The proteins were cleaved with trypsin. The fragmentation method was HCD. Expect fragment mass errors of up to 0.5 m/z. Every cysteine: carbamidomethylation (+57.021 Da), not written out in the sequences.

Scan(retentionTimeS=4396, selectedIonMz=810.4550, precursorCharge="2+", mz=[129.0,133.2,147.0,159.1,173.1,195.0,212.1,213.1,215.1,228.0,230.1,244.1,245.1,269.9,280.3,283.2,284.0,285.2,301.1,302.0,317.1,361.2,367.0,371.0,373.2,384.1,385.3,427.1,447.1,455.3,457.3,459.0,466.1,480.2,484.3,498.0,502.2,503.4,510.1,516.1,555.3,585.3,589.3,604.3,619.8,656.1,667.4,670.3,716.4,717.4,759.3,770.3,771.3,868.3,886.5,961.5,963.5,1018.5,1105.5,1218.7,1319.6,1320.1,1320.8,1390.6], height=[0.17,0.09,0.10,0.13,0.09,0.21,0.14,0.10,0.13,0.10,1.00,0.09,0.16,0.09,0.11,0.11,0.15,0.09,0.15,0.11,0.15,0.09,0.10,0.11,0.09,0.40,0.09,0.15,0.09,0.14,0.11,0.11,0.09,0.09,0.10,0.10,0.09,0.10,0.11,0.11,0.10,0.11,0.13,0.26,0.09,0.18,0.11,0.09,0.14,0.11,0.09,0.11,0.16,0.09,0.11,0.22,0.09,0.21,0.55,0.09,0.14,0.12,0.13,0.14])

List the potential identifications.
  TQATLSGPFLTSVLGK, 99%

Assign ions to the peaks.
230.1 [b2], 1105.5 [y11], 384.1 [b4-H2O], 604.3 [y6], 961.5 [y9], 1018.5 [y10], 129.0 [y1-H2O], 301.1 [b3], 284.0 [b3-NH3], 317.1 [y3], 1319.6 [y13], 212.1 [b2-H2O], 1390.6 [y14], 585.3 [b6-NH3], 717.4 [y7], 503.4 [y5], 147.0 [y1], 1218.7 [y12], 385.3 [b4-H2O M+1]

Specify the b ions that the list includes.
b2 and b3.

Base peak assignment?
The ion at m/z 230.1 is b2, corresponding to the first 2 residues (TQ), charge 1+.